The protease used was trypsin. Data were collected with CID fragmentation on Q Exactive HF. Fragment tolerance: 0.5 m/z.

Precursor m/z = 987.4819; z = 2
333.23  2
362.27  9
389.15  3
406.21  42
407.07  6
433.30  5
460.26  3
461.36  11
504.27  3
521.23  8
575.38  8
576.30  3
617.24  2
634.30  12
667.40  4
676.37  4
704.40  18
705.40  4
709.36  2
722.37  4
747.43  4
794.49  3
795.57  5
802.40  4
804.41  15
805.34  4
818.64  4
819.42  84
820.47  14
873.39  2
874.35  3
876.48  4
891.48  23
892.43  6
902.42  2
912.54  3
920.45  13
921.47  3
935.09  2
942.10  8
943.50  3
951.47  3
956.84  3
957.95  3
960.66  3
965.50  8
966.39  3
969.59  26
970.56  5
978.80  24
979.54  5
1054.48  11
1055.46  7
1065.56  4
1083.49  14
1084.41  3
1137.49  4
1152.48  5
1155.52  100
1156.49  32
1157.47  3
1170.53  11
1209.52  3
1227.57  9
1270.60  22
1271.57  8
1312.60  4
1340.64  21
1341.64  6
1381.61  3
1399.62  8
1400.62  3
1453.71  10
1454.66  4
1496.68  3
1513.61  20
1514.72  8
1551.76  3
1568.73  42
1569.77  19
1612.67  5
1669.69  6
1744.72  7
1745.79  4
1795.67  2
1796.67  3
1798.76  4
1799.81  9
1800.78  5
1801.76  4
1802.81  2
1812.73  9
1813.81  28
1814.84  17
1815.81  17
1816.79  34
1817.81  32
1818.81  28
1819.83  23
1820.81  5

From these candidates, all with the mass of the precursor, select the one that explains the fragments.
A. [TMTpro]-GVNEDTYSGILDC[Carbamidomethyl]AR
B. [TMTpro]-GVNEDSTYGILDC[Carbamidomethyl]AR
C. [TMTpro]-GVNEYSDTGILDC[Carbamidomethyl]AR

The answer is A. Looking at matched b and y ions, we get 25 for A, 21 for B and 19 for C.

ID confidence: 99%
Fragment annotation: 362.27 (b(1)) | 389.15 (y(3)-NH3) | 406.21 (y(3)) | 407.07 (y(3) M+1) | 433.30 (a(2)) | 461.36 (b(2)) | 504.27 (y(4)-NH3) | 521.23 (y(4)) | 575.38 (b(3)) | 576.30 (b(3) M+1) | 617.24 (y(5)-NH3) | 634.30 (y(5)) | 676.37 (a(4)) | 704.40 (b(4)) | 705.40 (b(4) M+1) | 747.43 (y(6)) | 802.40 (b(5)-NH3) | 804.41 (y(7)) | 805.34 (y(7) M+1) | 819.42 (b(5)) | 820.47 (b(5) M+1) | 873.39 (y(8)-H2O) | 874.35 (y(8)-NH3) | 891.48 (y(8)) | 902.42 (b(6)-H2O) | 920.45 (b(6)) | 921.47 (b(6) M+1) | 978.80 (parent-H2O^2) | 1054.48 (y(9)) | 1055.46 (y(9) M+1) | 1065.56 (b(7)-H2O) | 1083.49 (b(7)) | 1084.41 (b(7) M+1) | 1137.49 (y(10)-H2O) | 1152.48 (b(8)-H2O) | 1155.52 (y(10)) | 1156.49 (y(10) M+1) | 1170.53 (b(8)) | 1209.52 (b(9)-H2O) | 1227.57 (b(9)) | 1270.60 (y(11)) | 1271.57 (y(11) M+1) | 1340.64 (b(10)) | 1341.64 (b(10) M+1) | 1381.61 (y(12)-H2O) | 1399.62 (y(12)) | 1400.62 (y(12) M+1) | 1453.71 (b(11)) | 1454.66 (b(11) M+1) | 1496.68 (y(13)-NH3) | 1513.61 (y(13)) | 1514.72 (y(13) M+1) | 1551.76 (b(12)-NH3) | 1568.73 (b(12)) | 1569.77 (b(12) M+1) | 1612.67 (y(14)) | 1799.81 (b(14)) | 1800.78 (b(14) M+1)